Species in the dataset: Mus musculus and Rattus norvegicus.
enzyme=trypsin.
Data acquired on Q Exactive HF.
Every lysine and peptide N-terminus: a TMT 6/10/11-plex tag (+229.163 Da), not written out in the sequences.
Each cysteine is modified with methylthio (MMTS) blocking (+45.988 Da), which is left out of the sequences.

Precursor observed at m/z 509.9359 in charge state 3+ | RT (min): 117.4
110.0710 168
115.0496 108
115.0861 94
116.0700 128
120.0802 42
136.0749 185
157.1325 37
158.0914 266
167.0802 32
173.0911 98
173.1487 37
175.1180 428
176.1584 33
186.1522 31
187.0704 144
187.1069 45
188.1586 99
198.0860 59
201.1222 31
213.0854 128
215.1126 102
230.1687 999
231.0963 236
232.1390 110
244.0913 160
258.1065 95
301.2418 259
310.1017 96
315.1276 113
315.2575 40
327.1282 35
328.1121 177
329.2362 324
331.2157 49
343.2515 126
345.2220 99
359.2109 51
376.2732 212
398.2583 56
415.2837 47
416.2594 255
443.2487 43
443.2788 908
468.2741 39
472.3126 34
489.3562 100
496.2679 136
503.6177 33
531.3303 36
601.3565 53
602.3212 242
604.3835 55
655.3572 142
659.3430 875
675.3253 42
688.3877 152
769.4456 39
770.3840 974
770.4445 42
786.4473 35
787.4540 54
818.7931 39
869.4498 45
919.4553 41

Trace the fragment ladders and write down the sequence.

With m/z 509.9359 and charge 3+, the precursor has a neutral mass of 1526.786 Da.

In the y series, reading runs from the C-terminus and begins at water plus a proton (19.018):
y1 175.1180: +156.1002 = R
y2 232.1390: +57.0210 = G
y3 345.2220: +113.0830 = L/I
y4 416.2594: +71.0374 = A
y ion 602.3212: +186.0618 = a gap that could be W, or A + D, or E + G
y ion 659.3430: +57.0218 = G
Last y ion to whole peptide (MH+): 868.45 = an unresolved gap

b series, N-terminal end first, starting from the mass of a proton (1.007):
b1 329.2362: +328.2289 = V with the terminal +229.16
b2 443.2788: +114.0426 = N
b4 655.3572: +212.0784 = a gap that could be D + P
b5 770.3840: +115.0268 = D
b6 869.4498: +99.0658 = V

The steps fix VN[212.0784]DVG[186.0618]ALGR, where a mass stands for residues that they leave open. L is written for L/I.

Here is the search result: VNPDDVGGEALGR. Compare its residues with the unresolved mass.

212.0784 = PD (calculated 212.080)
186.0618 = GE (calculated 186.064)
Its calculated mass is 1526.789 Da, and the precursor gives 1526.786.

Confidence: 99%
Assigned peaks: 230.17: whole tag; 770.38: b5; 443.28: b2; 659.34: y7; 175.12: y1; 329.24: b1; 158.09: y1-17; 301.24: a1; 416.26: y4; 602.32: y6; 328.11: int. PDD; 244.09: int. GGE; 187.07: int. GE; 655.36: b4; 213.09: int. PD; 315.13: int. GGEA; 232.14: y2; 115.05: int. GG; 215.11: y2-17; 345.22: y3; 258.11: int. GEA; 415.28: a2; 869.45: b6; 327.13: int. NPD